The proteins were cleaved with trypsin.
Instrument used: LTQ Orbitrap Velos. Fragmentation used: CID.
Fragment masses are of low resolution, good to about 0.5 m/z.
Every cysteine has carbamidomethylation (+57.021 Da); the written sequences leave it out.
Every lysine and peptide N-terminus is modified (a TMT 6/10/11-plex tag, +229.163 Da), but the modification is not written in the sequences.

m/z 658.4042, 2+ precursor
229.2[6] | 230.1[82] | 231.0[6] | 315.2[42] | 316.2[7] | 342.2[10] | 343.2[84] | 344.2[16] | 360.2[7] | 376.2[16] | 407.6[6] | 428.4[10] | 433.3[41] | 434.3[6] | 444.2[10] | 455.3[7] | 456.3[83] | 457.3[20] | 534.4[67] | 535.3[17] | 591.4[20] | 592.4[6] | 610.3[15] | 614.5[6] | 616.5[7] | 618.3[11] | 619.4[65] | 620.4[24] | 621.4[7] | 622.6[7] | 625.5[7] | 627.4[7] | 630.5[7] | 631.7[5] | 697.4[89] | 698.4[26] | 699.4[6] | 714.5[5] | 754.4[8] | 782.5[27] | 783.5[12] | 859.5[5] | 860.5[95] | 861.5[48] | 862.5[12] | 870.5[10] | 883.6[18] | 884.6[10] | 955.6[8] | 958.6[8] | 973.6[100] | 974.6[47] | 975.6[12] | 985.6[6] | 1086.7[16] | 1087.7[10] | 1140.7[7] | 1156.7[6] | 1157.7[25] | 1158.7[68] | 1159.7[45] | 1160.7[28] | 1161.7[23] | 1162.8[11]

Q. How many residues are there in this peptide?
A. 7 residues in total.

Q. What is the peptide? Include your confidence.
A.
1. ILYYTGK (confidence 99%)

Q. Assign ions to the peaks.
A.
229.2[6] n/a | 230.1[82] n/a | 231.0[6] n/a | 315.2[42] a1 | 316.2[7] n/a | 342.2[10] n/a | 343.2[84] b1 | 344.2[16] n/a | 360.2[7] n/a | 376.2[16] y1 | 407.6[6] n/a | 428.4[10] a2 | 433.3[41] y2 | 434.3[6] y2 M+1 | 444.2[10] n/a | 455.3[7] n/a | 456.3[83] b2 | 457.3[20] b2 M+1 | 534.4[67] y3 | 535.3[17] y3 M+1 | 591.4[20] a3 | 592.4[6] n/a | 610.3[15] n/a | 614.5[6] n/a | 616.5[7] n/a | 618.3[11] n/a | 619.4[65] b3 | 620.4[24] b3 M+1 | 621.4[7] n/a | 622.6[7] n/a | 625.5[7] n/a | 627.4[7] n/a | 630.5[7] n/a | 631.7[5] n/a | 697.4[89] y4 | 698.4[26] y4 M+1 | 699.4[6] n/a | 714.5[5] n/a | 754.4[8] a4 | 782.5[27] b4 | 783.5[12] b4 M+1 | 859.5[5] n/a | 860.5[95] y5 | 861.5[48] y5 M+1 | 862.5[12] n/a | 870.5[10] n/a | 883.6[18] b5 | 884.6[10] b5 M+1 | 955.6[8] y6-H2O | 958.6[8] n/a | 973.6[100] y6 | 974.6[47] y6 M+1 | 975.6[12] n/a | 985.6[6] n/a | 1086.7[16] n/a | 1087.7[10] n/a | 1140.7[7] n/a | 1156.7[6] n/a | 1157.7[25] n/a | 1158.7[68] n/a | 1159.7[45] n/a | 1160.7[28] n/a | 1161.7[23] n/a | 1162.8[11] n/a

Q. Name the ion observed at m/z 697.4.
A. At m/z 697.4: y4, corresponding to the last 4 residues (YTGK), charge 1+.